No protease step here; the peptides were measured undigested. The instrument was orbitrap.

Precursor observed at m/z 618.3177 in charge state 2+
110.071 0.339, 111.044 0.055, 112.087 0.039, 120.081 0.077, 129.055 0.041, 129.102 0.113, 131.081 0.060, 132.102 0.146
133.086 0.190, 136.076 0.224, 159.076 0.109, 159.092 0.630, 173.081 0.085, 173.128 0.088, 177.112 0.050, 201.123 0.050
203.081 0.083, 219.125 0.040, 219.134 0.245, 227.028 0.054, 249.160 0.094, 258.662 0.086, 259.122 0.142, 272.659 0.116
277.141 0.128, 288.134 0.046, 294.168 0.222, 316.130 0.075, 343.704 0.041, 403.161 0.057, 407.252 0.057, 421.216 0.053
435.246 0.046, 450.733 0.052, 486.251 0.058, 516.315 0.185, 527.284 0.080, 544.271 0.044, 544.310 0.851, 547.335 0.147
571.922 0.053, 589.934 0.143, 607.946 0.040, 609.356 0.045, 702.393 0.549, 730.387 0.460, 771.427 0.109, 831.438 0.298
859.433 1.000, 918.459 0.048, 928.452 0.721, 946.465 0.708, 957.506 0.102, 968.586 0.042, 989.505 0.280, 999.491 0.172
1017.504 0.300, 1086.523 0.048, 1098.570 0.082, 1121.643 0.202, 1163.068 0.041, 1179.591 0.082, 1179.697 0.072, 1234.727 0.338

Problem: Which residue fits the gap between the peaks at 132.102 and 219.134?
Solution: Spacing 87.032 -> serine (S), residue mass 87.032.

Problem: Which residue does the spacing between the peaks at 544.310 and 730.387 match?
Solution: A residue mass of 186.079, that of tryptophan (W), matches the observed gap of 186.077.

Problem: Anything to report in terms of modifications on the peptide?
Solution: No modification to report.

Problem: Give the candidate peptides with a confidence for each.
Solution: HRIHWESASL
Confidence: 99%
Not ruled out: -

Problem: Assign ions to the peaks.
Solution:
110.071	Imm-H
112.087	Imm-R-NH3
131.081	internal SA-CO
132.102	y1
159.076	internal SA
159.092	Imm-W
201.123	y2-H2O
219.134	y2
277.141	b2-NH3
288.134	internal WE-CO
294.168	b2
316.130	internal WE
403.161	internal WES
407.252	b3
421.216	b6-H2O++
516.315	a4
527.284	b4-NH3
544.310	b4
702.393	a5
730.387	b5
831.438	a6
859.433	b6
928.452	b7-H2O
946.465	b7
989.505	a8
999.491	b8-H2O
1017.504	b8
1086.523	b9-H2O
1098.570	y9

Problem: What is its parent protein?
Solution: Complement C3 (C3, P01024), residues 1309 to 1318.

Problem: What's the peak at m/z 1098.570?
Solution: The m/z 1098.570 peak is y9, meaning the last 9 residues (RIHWESASL), charge 1+.

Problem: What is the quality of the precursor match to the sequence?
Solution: Taking 618.3176 as the calculated m/z, the error equals +0.1 ppm.